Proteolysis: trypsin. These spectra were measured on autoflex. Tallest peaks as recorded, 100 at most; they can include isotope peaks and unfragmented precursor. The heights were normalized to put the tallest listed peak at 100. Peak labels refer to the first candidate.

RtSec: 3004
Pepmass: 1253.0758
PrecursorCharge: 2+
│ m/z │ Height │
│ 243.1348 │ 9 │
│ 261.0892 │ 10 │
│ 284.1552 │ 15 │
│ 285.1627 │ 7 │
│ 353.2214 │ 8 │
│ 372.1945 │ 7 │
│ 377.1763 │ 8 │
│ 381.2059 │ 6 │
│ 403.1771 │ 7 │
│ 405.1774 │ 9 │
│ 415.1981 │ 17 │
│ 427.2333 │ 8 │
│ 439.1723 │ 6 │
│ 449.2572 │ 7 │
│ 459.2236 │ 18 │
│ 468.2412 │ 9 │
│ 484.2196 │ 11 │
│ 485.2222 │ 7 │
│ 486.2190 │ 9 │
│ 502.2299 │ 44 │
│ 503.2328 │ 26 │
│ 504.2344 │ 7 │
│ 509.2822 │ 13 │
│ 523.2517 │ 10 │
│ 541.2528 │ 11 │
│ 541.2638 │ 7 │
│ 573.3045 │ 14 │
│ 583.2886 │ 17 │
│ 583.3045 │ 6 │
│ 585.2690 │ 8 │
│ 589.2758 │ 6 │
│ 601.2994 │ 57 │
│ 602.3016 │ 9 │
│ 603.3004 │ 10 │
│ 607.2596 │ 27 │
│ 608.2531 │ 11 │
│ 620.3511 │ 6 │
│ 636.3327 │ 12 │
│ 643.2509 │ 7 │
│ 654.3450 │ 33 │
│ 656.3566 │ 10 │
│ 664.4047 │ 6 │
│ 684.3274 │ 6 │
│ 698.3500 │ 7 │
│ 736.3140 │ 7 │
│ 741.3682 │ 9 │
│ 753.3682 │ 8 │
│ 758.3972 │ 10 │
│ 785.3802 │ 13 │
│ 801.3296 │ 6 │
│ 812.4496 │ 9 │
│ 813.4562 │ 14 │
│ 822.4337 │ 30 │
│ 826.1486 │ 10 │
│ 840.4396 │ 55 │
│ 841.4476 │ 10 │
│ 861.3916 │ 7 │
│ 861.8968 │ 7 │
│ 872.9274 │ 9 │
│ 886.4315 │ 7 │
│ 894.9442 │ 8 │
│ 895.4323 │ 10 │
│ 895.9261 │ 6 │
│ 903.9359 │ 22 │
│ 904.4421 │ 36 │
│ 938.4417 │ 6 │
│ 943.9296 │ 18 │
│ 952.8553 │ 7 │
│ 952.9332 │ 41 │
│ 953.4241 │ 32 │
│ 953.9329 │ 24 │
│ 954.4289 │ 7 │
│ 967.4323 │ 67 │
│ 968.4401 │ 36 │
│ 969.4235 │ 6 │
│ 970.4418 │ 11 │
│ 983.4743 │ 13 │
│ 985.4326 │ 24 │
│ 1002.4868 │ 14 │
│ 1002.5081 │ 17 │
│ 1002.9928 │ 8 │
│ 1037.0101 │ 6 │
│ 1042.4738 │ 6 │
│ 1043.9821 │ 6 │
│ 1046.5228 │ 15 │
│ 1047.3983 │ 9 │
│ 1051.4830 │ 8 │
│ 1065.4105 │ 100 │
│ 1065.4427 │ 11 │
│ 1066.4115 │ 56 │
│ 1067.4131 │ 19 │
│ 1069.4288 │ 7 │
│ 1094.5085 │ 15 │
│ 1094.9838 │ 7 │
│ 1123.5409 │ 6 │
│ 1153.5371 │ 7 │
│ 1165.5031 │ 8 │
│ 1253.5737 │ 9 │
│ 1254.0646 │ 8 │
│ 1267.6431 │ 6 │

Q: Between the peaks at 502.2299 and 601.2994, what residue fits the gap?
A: The residue mass of valine (V) is 99.0684, which matches the gap of 99.0695.

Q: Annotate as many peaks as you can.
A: 439.1723 = y3 | 607.2596 = y5 | 1065.4105 = y9 | 952.9332 = y18++ | 1094.5085 = y21++ | 405.1774 = b4 | 502.2299 = b5 | 601.2994 = b6 | 698.3500 = b7 | 785.3802 = b8 | 983.4743 = b10 | 509.2822 = y5-H3PO4 | 967.4323 = y9-H3PO4 | 1047.3983 = y9-H2O | 1153.5371 = y11-H3PO4 | 684.3274 = y13-H3PO4++ | 903.9359 = y18-H3PO4++ | 943.9296 = y18-H2O++ | 1042.4738 = y20-NH3++ | 484.2196 = b5-H2O | 583.2886 = b6-H2O | 1123.5409 = b12-H2O | 573.3045 = a6 | 415.1981 = internal MVSP | 485.2222 = b5-H2O M+1 | 503.2328 = b5 M+1 | 504.2344 = b5 M+2 | 602.3016 = b6 M+1 | 904.4421 = y18-H3PO4++ M+1 | 968.4401 = y9-H3PO4 M+1 | 1066.4115 = y9 M+1 | 1067.4131 = y9 M+2

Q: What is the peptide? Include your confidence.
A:
1. SMVSPVPSPTGTISVPNSC[Carbamidomethyl]PAS[Phospho]PR (99%)